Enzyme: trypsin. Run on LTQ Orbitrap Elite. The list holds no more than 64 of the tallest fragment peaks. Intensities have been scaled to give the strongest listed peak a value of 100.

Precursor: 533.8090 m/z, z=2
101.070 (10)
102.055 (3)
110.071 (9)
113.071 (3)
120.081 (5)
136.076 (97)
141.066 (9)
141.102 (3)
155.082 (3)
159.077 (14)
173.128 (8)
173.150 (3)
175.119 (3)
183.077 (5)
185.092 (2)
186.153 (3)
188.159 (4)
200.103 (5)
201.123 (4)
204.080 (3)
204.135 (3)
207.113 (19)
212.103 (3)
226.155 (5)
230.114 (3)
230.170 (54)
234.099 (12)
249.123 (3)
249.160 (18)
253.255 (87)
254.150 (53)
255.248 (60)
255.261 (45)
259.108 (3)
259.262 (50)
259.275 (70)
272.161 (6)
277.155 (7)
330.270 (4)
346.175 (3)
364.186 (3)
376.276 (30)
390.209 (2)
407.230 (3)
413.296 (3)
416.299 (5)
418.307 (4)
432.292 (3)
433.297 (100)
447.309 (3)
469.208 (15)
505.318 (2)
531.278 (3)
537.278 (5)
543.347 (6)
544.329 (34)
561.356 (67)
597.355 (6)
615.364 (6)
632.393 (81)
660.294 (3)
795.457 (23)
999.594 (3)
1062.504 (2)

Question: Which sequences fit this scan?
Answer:
1. ASLYAQGK(+229.16) (99%)

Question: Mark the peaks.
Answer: 101.070: immonium Q, 136.076: immonium Y, 141.066: b2-H2O, 159.077: b2, 173.128: internal SL-CO, 200.103: internal AQ, 201.123: internal SL, 230.170: intact tag, 249.160: internal LY-CO, 254.150: b3-H2O, 272.161: b3, 277.155: internal LY, 346.175: internal SLY-H2O, 364.186: internal SLY, 376.276: y1, 433.297: y2, 543.347: y3-H2O, 544.329: y3-NH3, 561.356: y3, 615.364: y4-NH3, 632.393: y4, 795.457: y5

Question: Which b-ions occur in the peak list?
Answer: b2 and b3.

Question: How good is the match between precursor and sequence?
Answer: A theoretical m/z of 533.8084 puts the error at +1.2 ppm.

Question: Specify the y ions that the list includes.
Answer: y1, y2, y3, y4 and y5.

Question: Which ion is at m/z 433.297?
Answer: That peak, m/z 433.297, is y2: the last 2 residues (GK), charge 1+.